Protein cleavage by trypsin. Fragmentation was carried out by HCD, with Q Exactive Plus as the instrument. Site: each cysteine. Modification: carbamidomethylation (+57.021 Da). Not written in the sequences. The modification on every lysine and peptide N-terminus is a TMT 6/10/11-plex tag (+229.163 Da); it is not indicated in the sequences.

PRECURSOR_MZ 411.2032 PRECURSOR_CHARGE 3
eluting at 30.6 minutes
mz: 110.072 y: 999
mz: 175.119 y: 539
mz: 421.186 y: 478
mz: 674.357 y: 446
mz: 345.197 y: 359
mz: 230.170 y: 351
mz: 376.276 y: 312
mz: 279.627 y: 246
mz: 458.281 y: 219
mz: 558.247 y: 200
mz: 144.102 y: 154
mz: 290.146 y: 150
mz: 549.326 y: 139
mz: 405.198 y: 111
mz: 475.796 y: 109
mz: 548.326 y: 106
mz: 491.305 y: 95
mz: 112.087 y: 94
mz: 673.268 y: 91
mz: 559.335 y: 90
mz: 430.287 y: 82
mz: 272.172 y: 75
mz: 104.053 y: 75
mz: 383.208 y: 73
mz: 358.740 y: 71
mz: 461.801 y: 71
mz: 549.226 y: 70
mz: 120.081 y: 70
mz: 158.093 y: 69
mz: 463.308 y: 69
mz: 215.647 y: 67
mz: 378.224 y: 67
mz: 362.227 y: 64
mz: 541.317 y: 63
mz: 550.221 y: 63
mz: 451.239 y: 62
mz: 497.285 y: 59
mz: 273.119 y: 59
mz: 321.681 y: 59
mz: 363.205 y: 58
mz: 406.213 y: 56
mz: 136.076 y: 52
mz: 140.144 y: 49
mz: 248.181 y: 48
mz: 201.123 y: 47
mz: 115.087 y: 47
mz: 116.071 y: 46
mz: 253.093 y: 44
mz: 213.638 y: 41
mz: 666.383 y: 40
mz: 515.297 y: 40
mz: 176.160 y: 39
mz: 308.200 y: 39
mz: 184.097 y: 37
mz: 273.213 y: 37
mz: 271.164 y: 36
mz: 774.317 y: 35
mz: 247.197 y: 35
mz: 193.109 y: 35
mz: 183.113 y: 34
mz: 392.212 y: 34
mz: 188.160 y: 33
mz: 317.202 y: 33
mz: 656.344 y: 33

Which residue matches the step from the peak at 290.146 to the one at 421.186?
The match is methionine (M): gap 131.040, residue mass 131.040.

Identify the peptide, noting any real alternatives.
1. DITDHMDR (firm, 99%)

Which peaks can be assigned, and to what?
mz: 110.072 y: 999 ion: imm(H)
mz: 175.119 y: 539 ion: y1
mz: 421.186 y: 478 ion: y3
mz: 674.357 y: 446 ion: b4
mz: 345.197 y: 359 ion: b1
mz: 230.170 y: 351 ion: tag ion
mz: 376.276 y: 312 ion: ?
mz: 279.627 y: 246 ion: y4^2
mz: 458.281 y: 219 ion: b2
mz: 558.247 y: 200 ion: y4
mz: 144.102 y: 154 ion: ?
mz: 290.146 y: 150 ion: y2
mz: 549.326 y: 139 ion: ?
mz: 405.198 y: 111 ion: precursor-H2O^3
mz: 475.796 y: 109 ion: ?
mz: 548.326 y: 106 ion: ?
mz: 491.305 y: 95 ion: ?
mz: 112.087 y: 94 ion: imm(R-NH3)
mz: 673.268 y: 91 ion: y5
mz: 559.335 y: 90 ion: b3
mz: 430.287 y: 82 ion: a2
mz: 272.172 y: 75 ion: ?
mz: 104.053 y: 75 ion: imm(M)
mz: 383.208 y: 73 ion: ?
mz: 358.740 y: 71 ion: ?
mz: 461.801 y: 71 ion: ?
mz: 549.226 y: 70 ion: ?
mz: 120.081 y: 70 ion: ?
mz: 158.093 y: 69 ion: y1-NH3
mz: 463.308 y: 69 ion: ?
mz: 215.647 y: 67 ion: ?
mz: 378.224 y: 67 ion: ?
mz: 362.227 y: 64 ion: ?
mz: 541.317 y: 63 ion: b3-H2O
mz: 550.221 y: 63 ion: ?
mz: 451.239 y: 62 ion: ?
mz: 497.285 y: 59 ion: ?
mz: 273.119 y: 59 ion: y2-NH3
mz: 321.681 y: 59 ion: ?
mz: 363.205 y: 58 ion: ?
mz: 406.213 y: 56 ion: b5^2
mz: 136.076 y: 52 ion: ?
mz: 140.144 y: 49 ion: ?
mz: 248.181 y: 48 ion: ?
mz: 201.123 y: 47 ion: ?
mz: 115.087 y: 47 ion: ?
mz: 116.071 y: 46 ion: ?
mz: 253.093 y: 44 ion: int(DH)
mz: 213.638 y: 41 ion: ?
mz: 666.383 y: 40 ion: ?
mz: 515.297 y: 40 ion: ?
mz: 176.160 y: 39 ion: ?
mz: 308.200 y: 39 ion: ?
mz: 184.097 y: 37 ion: ?
mz: 273.213 y: 37 ion: ?
mz: 271.164 y: 36 ion: ?
mz: 774.317 y: 35 ion: y6
mz: 247.197 y: 35 ion: ?
mz: 193.109 y: 35 ion: ?
mz: 183.113 y: 34 ion: ?
mz: 392.212 y: 34 ion: ?
mz: 188.160 y: 33 ion: ?
mz: 317.202 y: 33 ion: a1
mz: 656.344 y: 33 ion: b4-H2O

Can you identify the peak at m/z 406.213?
You are looking at b5^2 at m/z 406.213, which corresponds to the first 5 residues (DITDH), charge 2+.

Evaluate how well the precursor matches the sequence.
Calculated m/z 411.2028 implies an error of +1.0 ppm.

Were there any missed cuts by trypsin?
None were missed.